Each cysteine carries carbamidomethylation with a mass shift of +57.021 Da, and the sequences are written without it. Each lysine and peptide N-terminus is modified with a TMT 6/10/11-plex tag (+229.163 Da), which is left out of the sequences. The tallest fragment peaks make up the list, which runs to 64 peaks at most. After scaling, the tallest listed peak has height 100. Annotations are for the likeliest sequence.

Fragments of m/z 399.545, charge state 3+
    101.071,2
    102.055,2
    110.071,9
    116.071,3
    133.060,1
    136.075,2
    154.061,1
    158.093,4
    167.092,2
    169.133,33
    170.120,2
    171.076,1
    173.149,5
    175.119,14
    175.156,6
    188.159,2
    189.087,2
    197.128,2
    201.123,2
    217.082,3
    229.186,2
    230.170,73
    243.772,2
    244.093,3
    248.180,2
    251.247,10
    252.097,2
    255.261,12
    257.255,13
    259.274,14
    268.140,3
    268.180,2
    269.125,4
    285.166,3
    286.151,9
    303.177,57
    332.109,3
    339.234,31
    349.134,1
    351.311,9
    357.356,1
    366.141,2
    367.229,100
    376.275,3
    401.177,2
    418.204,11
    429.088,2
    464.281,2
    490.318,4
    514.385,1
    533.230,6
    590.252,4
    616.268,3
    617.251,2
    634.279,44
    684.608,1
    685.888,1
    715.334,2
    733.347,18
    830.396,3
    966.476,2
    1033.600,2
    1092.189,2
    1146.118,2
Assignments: immonium Q at 101.071; immonium H at 110.071; y1-NH3 at 158.093; internal-PV-CO at 169.133; y1 at 175.119; internal-TD-CO at 189.087; internal-PV at 197.128; internal-VT at 201.123; internal-TD at 217.082; intact tag at 230.170; internal-DQ at 244.093; y2-H2O at 285.166; y2-NH3 at 286.151; y2 at 303.177; internal-TDD at 332.109; a1 at 339.234; b1 at 367.229; y3-NH3 at 401.177; y3 at 418.204; b2 at 464.281; y4 at 533.230; y5-H2O at 616.268; y5-NH3 at 617.251; y5 at 634.279; y6-H2O at 715.334; y6 at 733.347; y7 at 830.396
Top candidate: HPVTDDQR, probability 0.99
Explained intensity: 77%
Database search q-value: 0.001
Protein match: Ankyrin (MGAL_10B052103, A0A8B6H9A3)
Location: 870-877
Organism: Mytilus galloprovincialis

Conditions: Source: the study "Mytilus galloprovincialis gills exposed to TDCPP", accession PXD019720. The sample comes from Mytilus galloprovincialis. The sample: run type: fraction series; material: gills; mixed conditions: control, solvent control (acetone) and TDCPP 10 µg/L at 7 and 28 days; extract: high pH reversed-phase peptide fraction; fraction: fraction 1. Protein digestion was performed with trypsin. The mass spectrometer used for acquisition was LTQ Orbitrap Elite.